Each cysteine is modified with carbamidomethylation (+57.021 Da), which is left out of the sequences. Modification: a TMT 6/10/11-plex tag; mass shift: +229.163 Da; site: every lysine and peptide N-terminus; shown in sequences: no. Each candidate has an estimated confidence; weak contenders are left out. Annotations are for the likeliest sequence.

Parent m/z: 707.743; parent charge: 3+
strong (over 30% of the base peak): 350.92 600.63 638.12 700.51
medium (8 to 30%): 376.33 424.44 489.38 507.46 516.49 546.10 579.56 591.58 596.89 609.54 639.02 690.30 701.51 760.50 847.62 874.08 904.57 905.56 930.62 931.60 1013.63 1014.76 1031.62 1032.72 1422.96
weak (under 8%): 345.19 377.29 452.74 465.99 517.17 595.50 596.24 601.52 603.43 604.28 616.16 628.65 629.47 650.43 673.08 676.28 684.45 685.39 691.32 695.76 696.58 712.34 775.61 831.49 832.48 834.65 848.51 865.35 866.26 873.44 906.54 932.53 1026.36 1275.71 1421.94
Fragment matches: 350.92: y4²⁺, 376.33: y1, 377.29: y1+i, 424.44: y5²⁺ or b2-H2O, 489.38: y2, 507.46: b7-H2O²⁺, 516.49: b7²⁺, 546.10: y7²⁺, 600.63: b8-H2O²⁺, 603.43: y3, 609.54: b8²⁺, 638.12: b9²⁺, 650.43: b4-H2O, 700.51: y4, 701.51: y4+i, 831.49: b5, 847.62: y5, 848.51: y5+i, 873.44: b13²⁺, 904.57: y6, 905.56: y6+i, 930.62: b6, 931.60: b6+i, 1013.63: b7-H2O, 1014.76: b7-H2O+i, 1031.62: b7, 1032.72: b7+i, 1421.94: b10
Sequence: IVEPYVTWGFPNLK (0.99)
Molecular formula: C98[13C]8H159N19[15N]2O24
Bonds covered: 9 of 13
Source protein: Ribosomal protein uL30-like (RPL7L1, Q6DKI1)
Location: 142-155
Measured neutral mass: 2120.207 Da
Order not fixed by the main ion series: I1-Y5

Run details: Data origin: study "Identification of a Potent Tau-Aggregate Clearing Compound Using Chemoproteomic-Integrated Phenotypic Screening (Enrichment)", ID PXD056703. This sample is of Homo sapiens origin. Experimental condition: strain: SH-SY5Y; material: cell lysate; extract: streptavidin enrichment of probe-labelled proteins. The enzyme used for digestion was trypsin. MS instrument: Orbitrap Fusion Lumos | fragmentation: CID. The fragment scans are low resolution (about ±0.5 m/z).